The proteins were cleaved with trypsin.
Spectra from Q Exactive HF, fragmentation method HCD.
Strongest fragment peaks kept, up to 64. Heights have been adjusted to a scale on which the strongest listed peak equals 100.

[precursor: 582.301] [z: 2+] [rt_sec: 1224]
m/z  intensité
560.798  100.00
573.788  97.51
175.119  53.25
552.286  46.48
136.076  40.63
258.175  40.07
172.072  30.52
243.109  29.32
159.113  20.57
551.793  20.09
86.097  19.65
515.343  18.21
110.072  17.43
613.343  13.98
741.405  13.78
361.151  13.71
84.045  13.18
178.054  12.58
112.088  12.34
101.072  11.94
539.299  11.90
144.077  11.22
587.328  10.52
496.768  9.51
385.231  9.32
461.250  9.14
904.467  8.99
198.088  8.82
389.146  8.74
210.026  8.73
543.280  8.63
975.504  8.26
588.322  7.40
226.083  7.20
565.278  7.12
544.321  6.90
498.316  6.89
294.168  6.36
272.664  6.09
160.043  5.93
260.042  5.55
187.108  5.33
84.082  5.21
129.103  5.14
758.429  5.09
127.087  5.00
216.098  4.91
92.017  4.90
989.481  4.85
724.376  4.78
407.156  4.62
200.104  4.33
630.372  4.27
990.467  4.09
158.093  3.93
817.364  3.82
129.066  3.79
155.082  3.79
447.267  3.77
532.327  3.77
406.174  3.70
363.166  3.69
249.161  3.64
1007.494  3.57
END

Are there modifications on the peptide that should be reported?
Yes. To report: carbamylation on the N-terminus.

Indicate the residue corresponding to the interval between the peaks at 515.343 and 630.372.
Observed 115.029, residue mass 115.027, matched to aspartate (D).

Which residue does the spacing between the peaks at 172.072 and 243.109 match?
The distance between the peaks is 71.037, which fits the residue mass of alanine (A), 71.037.

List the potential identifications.
(+43.01)-QAYQDIARR (very likely)

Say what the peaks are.
Q-NH3 immonium 84.045
L/I immonium 86.097
Q immonium 101.072
R-NH3 immonium 112.088
Y immonium 136.076
a1 144.077
y1-NH3 158.093
b1 172.072
y1 175.119
b2-NH3 226.083
b2 243.109
y4++ 258.175
internal-AYQ 363.166
y3-NH3 385.231
b3-NH3 389.146
b3 406.174
internal-YQD 407.156
y7++ 461.250
y8++ 496.768
y4-NH3 498.316
y4 515.343
parent-NH3++ 573.788
y5-NH3 613.343
y5 630.372
y6-NH3 741.405
y6 758.429
y7-NH3 904.467
y8-NH3 975.504
b8 989.481

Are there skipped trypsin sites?
1, located after R8.

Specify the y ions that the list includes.
y1, y4, y5, y6, y7 and y8.